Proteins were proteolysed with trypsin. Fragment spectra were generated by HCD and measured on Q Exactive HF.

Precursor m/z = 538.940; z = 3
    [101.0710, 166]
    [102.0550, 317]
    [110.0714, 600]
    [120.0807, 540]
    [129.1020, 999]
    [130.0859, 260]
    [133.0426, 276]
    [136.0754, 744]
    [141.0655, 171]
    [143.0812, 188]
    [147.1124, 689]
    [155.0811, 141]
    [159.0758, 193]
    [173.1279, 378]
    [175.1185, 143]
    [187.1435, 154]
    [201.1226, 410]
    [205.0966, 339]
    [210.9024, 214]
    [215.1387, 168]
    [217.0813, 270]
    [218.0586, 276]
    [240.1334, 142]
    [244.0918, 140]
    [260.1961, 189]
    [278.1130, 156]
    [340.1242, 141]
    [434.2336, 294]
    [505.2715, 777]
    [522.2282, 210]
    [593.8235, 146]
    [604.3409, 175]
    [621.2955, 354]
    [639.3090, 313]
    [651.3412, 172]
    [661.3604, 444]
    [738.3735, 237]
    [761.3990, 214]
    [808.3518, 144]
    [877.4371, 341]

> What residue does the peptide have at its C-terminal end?
The residue is arginine (R).

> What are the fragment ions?
175.1185 = y1+, 434.2336 = y4+, 505.2715 = y5+, 604.3409 = y6+, 661.3604 = y7+, 877.4371 = y9+, 340.1242 = b3+, 639.3090 = b6+, 738.3735 = b7+, 522.2282 = b5-H2O+, 621.2955 = b6-H2O+, 102.0550 = Imm-E, 110.0714 = Imm-H

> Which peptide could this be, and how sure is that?
SHDVTVVSEGVATASR
How sure: 99%

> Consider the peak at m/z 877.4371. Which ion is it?
That peak, m/z 877.4371, is y9+: the last 9 residues (SEGVATASR), charge 1+.

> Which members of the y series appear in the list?
y1, y4, y5, y6, y7 and y9.